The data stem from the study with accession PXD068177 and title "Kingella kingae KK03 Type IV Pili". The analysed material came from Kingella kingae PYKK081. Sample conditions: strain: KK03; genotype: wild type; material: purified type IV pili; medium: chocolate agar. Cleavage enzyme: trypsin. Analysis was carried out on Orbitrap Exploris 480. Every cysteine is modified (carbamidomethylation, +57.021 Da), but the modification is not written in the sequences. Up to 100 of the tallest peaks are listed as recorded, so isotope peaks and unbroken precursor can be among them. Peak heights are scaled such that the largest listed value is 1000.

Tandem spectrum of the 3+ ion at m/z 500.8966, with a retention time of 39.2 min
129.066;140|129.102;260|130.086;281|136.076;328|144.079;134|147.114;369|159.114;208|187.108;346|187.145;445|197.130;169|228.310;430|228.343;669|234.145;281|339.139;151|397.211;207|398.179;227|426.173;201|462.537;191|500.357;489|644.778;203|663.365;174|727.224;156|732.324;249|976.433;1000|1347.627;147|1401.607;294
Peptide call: VSSNHPFYGDYSK (99%)
Modified residues: none | Chemical formula: C68H93N17O22 | Calculated mass: 1499.6681 Da | Explained intensity: 52% | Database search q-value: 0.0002 | Organism: Kingella kingae | Residues whose order the peaks leave open: S3-H5, P6-F7, Y8-D10
Assignments:
ion	m/z
y1-H2O	129.102
y1-NH3	130.086
immonium Y	136.076
y1	147.114
a2	159.114
b2	187.108
y2	234.145
y3	397.211
int(SSNH)	426.173
y6	732.324
y8	976.433
y12	1401.607